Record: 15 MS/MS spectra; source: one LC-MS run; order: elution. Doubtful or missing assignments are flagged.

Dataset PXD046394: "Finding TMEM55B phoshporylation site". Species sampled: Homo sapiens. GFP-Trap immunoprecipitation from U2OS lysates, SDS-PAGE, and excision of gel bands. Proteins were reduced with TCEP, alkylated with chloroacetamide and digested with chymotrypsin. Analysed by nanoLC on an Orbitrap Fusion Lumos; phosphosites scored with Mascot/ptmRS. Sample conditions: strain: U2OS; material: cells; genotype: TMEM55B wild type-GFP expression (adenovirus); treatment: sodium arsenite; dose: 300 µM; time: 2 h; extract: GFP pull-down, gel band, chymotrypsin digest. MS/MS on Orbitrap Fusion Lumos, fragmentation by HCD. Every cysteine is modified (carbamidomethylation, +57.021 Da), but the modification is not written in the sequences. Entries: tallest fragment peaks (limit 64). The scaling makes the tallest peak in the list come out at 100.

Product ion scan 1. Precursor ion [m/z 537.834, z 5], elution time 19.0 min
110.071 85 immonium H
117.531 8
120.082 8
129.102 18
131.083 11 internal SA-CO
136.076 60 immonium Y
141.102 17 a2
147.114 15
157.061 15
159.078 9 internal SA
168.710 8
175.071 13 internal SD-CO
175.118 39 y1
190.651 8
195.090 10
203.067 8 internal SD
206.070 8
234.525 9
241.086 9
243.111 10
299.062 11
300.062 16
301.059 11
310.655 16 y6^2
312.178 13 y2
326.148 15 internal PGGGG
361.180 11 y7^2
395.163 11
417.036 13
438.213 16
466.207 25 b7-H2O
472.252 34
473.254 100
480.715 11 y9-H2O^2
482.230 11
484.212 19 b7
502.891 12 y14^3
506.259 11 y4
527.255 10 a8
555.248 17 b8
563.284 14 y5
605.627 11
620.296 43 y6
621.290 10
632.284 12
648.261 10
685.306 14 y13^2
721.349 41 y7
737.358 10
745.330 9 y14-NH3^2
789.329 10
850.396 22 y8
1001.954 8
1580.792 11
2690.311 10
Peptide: APGGGGSASDSTYAHGNGYQETGGGHHR
Chance of being right: 90%
Bonds covered: 11 of 27; Organism: Homo sapiens

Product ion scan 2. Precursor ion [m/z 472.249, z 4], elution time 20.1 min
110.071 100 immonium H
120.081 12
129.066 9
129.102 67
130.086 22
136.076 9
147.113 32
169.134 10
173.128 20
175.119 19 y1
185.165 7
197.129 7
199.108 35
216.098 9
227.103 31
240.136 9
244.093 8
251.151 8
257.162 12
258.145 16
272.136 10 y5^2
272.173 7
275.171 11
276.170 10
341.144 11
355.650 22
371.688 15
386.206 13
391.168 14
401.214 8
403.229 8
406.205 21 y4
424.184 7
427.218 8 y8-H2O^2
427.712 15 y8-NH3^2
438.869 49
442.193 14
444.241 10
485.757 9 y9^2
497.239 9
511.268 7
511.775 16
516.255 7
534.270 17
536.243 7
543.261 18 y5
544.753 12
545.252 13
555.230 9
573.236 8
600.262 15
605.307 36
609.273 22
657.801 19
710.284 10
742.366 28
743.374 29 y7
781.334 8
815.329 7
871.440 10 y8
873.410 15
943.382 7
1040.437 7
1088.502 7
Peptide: KLQESTQTVQSLHGSSR
Chance of being right: 90%
Bonds covered: 6 of 16; Organism: Homo sapiens
Apparently also in the isolation window: VPENTMHAMQQK, 3+, precursor 471.89. Ions: y1 147.113, b2 197.129, y2 275.171, y3 403.229, y4 534.270, y5 605.307, y6 742.366, y7 873.410, y9 1088.502

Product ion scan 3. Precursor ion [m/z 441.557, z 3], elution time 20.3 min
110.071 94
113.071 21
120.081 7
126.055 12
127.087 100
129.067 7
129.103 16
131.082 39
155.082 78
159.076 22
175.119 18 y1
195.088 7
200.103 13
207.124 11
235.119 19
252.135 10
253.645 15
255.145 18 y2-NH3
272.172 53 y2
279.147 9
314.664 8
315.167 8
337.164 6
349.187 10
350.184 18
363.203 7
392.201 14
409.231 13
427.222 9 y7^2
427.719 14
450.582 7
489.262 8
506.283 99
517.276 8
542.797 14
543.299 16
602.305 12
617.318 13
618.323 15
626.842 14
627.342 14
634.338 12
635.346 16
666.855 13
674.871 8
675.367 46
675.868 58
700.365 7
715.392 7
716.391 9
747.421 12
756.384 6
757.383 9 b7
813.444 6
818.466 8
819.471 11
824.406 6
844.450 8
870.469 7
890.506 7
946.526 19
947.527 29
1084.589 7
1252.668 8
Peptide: CPLVSLSYMPR
Chance of being right: 65%
Lower-ranked matches: anything else (35%)
Apparently also in the isolation window: GTPGPPPAHGAALQPHPR, 4+, precursor 440.24. Ions: b2 159.076, y3 409.231, y4 506.283, y5 634.338, y6 747.421, y7 818.466, y9 946.526

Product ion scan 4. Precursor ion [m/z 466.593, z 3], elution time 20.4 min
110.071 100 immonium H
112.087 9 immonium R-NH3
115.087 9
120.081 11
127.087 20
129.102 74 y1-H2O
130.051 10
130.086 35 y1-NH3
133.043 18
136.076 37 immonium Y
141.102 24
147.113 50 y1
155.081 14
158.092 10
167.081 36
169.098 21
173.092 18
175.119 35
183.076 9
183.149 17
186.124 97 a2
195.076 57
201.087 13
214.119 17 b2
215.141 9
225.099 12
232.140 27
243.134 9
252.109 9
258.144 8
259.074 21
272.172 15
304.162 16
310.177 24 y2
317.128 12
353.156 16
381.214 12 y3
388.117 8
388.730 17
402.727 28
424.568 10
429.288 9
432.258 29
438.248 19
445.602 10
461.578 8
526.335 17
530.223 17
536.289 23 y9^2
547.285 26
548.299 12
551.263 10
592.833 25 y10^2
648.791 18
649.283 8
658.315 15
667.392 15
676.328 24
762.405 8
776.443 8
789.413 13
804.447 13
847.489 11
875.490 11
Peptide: NVLSNRPVHAYK
Chance of being right: 90%
Bonds covered: 5 of 11
Apparently also in the isolation window: EM(ox)EAELEDERK, 3+, precursor 465.54. Ions: y3 432.258, y4 547.285, y5 676.328, y6 789.413

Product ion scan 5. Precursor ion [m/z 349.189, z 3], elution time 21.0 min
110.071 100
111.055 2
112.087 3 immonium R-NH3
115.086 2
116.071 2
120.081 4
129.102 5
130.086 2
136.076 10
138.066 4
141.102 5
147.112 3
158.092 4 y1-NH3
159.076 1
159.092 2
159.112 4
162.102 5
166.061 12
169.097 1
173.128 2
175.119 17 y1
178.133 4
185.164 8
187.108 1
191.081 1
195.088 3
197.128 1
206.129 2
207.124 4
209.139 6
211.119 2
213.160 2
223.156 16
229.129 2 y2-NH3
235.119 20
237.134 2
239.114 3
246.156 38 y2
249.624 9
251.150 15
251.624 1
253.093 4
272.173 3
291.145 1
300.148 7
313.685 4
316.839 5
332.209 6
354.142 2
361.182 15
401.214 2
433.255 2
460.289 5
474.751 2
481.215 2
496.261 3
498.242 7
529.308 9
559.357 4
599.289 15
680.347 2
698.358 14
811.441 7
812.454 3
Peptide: LELSDLEAR
Chance of being right: 85%
Lower-ranked matches: anything else (15%)
Bonds covered: 2 of 8; Organism: Homo sapiens

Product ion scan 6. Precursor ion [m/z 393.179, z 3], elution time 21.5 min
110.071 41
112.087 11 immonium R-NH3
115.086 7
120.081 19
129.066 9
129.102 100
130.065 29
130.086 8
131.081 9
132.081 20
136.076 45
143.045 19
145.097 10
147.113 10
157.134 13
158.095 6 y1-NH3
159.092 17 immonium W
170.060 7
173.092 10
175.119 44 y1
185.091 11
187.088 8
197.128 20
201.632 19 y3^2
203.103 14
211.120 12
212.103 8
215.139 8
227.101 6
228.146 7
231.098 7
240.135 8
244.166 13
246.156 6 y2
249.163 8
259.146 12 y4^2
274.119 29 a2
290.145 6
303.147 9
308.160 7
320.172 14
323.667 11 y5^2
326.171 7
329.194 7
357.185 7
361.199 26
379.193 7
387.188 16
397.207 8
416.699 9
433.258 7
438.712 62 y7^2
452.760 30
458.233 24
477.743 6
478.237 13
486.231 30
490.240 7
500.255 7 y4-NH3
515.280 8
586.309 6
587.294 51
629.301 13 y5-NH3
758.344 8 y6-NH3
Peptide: DWTEEDRAR
Chance of being right: 99%
Bonds covered: 6 of 8; Organism: Homo sapiens
Apparently also in the isolation window: AREELQEKPEWR, 4+, precursor 393.45. Ions: b2 228.146, b3 357.185, y2 361.199, b4 486.231, y3 490.240, y4 587.294

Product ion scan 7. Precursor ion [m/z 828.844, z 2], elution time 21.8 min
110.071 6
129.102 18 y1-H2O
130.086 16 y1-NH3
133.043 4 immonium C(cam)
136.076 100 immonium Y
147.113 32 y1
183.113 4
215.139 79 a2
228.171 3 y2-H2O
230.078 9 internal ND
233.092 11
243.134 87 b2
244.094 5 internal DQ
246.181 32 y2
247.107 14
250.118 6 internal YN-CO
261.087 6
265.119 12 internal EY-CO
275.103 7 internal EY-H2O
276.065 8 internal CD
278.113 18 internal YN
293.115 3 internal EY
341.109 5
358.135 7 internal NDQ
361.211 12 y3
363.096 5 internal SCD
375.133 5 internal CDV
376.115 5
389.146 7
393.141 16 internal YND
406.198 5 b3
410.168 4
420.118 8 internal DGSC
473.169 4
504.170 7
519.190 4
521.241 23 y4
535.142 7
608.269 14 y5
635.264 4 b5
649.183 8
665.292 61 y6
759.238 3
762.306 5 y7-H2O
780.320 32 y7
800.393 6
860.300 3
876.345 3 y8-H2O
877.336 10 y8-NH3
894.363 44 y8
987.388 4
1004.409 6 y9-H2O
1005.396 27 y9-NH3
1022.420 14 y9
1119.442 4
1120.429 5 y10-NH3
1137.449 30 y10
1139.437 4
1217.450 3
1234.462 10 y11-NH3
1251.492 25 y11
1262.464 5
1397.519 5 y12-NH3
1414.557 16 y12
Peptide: IEYNDQNDGSCDVK
Chance of being right: 99%
Bonds covered: 12 of 13; Organism: Homo sapiens

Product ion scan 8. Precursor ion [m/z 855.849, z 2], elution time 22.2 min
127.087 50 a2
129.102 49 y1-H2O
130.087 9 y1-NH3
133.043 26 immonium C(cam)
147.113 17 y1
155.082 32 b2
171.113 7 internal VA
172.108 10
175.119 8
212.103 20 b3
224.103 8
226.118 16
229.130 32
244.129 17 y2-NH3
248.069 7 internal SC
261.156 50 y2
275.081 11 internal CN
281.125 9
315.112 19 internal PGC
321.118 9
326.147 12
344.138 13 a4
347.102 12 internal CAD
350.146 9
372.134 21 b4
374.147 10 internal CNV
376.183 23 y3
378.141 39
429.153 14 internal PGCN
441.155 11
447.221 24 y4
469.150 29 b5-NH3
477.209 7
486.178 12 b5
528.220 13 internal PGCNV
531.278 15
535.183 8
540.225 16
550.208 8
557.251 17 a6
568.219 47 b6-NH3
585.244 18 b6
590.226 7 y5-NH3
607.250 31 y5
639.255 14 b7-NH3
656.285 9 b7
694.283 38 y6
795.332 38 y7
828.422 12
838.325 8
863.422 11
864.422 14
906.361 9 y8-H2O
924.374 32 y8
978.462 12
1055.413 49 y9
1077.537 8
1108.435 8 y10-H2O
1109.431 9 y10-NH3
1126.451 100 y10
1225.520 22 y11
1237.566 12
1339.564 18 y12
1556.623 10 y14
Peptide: GPGCNVAMETSCADNK
Chance of being right: 99%
Bonds covered: 14 of 15; Organism: Homo sapiens

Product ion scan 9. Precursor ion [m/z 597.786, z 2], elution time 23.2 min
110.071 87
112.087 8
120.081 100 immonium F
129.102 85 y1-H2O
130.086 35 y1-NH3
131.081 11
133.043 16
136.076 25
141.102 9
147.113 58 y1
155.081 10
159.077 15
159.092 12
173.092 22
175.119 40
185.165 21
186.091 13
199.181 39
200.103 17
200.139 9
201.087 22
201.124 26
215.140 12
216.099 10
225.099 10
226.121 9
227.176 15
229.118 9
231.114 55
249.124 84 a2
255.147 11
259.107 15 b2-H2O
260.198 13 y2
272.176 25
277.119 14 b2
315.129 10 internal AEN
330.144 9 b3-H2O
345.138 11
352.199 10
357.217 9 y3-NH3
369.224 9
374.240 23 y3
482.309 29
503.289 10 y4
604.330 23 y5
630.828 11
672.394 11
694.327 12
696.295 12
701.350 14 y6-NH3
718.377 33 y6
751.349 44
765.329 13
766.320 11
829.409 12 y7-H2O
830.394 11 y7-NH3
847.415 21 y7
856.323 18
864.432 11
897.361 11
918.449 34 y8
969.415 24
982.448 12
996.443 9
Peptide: EFAENTENLK
Chance of being right: 99%
Bonds covered: 8 of 9; Organism: Homo sapiens

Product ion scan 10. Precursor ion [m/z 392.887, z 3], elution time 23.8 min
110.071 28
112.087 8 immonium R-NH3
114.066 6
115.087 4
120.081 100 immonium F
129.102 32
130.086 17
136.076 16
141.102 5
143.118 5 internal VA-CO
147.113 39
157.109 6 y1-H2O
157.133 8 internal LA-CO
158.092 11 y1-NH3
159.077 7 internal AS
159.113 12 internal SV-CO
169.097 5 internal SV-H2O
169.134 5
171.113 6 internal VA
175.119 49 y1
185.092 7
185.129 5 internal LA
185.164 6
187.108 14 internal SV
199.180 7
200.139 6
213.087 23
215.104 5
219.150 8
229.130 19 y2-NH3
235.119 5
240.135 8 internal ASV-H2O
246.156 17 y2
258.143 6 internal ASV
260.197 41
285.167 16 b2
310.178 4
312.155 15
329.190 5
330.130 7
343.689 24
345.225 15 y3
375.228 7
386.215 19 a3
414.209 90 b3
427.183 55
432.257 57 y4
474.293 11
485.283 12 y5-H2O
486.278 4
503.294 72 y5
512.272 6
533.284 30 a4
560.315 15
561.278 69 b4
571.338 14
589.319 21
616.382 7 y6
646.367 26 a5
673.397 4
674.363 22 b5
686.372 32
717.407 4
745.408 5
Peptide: RQEFLASVAR
Chance of being right: 99%
Bonds covered: 8 of 9; Organism: Homo sapiens

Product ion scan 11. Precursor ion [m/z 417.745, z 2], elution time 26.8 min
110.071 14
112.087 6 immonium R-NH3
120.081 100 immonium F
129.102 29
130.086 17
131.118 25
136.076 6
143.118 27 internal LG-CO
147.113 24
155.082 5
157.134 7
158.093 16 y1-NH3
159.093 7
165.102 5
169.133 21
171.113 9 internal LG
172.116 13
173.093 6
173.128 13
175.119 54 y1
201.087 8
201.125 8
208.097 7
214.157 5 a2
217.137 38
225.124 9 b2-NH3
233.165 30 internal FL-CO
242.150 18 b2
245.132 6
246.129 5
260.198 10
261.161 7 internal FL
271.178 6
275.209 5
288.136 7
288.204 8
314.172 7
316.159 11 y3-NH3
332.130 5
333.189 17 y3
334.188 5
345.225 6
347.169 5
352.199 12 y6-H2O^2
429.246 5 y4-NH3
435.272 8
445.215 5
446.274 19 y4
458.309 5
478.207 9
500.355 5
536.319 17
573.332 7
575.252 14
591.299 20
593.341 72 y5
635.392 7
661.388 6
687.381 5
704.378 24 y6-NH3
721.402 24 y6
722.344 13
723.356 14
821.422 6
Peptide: IQFLGTR
Chance of being right: 98%
Bonds covered: 5 of 6

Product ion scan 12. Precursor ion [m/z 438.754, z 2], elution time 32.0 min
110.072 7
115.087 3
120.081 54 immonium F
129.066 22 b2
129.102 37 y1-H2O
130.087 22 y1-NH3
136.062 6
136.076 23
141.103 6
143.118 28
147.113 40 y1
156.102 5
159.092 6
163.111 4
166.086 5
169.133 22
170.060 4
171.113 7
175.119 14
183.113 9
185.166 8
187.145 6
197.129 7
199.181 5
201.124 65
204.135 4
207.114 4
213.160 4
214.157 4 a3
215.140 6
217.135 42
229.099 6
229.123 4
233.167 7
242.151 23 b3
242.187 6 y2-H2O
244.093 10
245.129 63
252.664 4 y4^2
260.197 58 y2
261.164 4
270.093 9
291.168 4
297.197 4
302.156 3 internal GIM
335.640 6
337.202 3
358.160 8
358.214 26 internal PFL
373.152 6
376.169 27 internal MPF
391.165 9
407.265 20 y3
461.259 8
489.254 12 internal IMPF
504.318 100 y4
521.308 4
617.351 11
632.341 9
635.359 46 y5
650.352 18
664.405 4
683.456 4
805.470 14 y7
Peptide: AGIMPFLK
Chance of being right: 99%
Bonds covered: 7 of 7; Organism: Homo sapiens

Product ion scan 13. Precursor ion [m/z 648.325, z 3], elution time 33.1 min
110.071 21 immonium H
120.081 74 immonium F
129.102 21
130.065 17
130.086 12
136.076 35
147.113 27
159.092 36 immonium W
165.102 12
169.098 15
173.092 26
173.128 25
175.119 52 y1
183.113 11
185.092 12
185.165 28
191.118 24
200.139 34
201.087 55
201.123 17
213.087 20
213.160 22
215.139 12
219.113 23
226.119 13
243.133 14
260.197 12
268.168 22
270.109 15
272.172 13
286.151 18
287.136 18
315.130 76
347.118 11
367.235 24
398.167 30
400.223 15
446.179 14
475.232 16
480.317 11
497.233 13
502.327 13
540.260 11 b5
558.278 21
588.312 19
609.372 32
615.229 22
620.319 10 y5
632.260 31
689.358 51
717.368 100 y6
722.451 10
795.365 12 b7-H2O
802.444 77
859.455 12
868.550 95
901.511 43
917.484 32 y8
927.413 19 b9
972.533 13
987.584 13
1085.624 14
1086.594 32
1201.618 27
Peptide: HTAMVSWGGVSIPNSPFR
Chance of being right: 90%
Bonds covered: 6 of 17; Organism: Homo sapiens

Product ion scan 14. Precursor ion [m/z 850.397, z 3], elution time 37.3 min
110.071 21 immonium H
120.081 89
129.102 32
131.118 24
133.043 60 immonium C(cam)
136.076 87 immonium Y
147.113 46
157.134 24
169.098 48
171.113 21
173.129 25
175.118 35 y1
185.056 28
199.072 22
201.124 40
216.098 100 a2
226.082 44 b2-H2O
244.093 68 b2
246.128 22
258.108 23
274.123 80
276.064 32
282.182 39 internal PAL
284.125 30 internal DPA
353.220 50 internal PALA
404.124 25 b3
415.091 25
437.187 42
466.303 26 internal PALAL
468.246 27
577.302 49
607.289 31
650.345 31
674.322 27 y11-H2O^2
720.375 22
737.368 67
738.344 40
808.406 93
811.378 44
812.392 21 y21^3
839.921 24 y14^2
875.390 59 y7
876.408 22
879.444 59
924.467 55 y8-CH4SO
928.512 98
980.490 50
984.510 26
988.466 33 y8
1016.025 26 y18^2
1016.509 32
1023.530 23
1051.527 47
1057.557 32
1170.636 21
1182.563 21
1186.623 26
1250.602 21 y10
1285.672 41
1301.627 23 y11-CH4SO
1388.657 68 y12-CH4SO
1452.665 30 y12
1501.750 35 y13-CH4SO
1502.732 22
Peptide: NECDPALALLSDYVLHNSNTM(ox)R
Chance of being right: 90%
Bonds covered: 10 of 21; Organism: Homo sapiens
Apparently also in the isolation window: LCYVALDFEQEMATAASSSSLEK, 3+, precursor 850.73. Ions: y1 147.113, b2 274.123, b3 437.187, b6 720.375, y7 737.368, y8 808.406, y9 879.444, y10 980.490, y11 1051.527

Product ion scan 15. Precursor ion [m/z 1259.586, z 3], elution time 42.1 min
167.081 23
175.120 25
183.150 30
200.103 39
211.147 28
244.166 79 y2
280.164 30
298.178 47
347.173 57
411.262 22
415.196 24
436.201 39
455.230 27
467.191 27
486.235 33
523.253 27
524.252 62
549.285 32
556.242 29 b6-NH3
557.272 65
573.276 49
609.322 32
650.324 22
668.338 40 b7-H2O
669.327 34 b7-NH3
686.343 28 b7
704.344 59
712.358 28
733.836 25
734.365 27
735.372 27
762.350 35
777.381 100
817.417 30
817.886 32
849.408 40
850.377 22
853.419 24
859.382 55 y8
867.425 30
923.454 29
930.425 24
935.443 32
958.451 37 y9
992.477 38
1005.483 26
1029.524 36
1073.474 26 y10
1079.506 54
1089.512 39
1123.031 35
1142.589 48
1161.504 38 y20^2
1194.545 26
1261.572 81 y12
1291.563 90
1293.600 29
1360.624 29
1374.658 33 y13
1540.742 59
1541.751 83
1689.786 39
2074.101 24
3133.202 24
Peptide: QQSTGAIPVTQACLM(ox)EDIEQWLSTDVGNDAEEPK
Chance of being right: 60%
Lower-ranked matches: anything else (40%)